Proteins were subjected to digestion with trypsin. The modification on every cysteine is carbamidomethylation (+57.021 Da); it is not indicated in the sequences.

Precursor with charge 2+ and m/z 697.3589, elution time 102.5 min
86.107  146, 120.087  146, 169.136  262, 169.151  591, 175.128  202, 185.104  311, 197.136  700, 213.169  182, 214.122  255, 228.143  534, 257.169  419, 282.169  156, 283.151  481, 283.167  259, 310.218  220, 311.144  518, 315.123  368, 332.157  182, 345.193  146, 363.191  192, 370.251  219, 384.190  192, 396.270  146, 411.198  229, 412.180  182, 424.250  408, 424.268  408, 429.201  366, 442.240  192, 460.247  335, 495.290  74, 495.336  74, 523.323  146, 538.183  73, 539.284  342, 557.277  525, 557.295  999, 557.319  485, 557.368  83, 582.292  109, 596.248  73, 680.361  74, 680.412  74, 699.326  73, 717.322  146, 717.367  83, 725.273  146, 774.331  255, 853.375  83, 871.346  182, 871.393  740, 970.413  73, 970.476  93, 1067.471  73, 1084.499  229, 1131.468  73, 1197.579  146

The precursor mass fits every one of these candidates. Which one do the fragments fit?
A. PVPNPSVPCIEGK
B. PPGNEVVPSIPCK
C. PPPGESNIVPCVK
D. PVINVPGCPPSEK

Best fit: D
How many b and y ions does each candidate match? 1 for A, 0 for B, 0 for C and 12 for D.

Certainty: confident
Annotated peaks: 363.191: y3+ +SEK | 460.247: y4+ +P | 557.295: y5+ +P | 717.322: y6+ +C | 774.331: y7+ +G | 871.393: y8+ +P | 970.476: y9+ +V | 1084.499: y10+ +N | 1197.579: y11+ +I | 310.218: b3+ +PVI | 424.250: b4+ +N | 523.323: b5+ +V | 539.284: y5-H2O+ | 699.326: y6-H2O+ | 853.375: y8-H2O+ | 1067.471: y10-NH3+ | 169.136: a2+ | 596.248: internal PGCPPS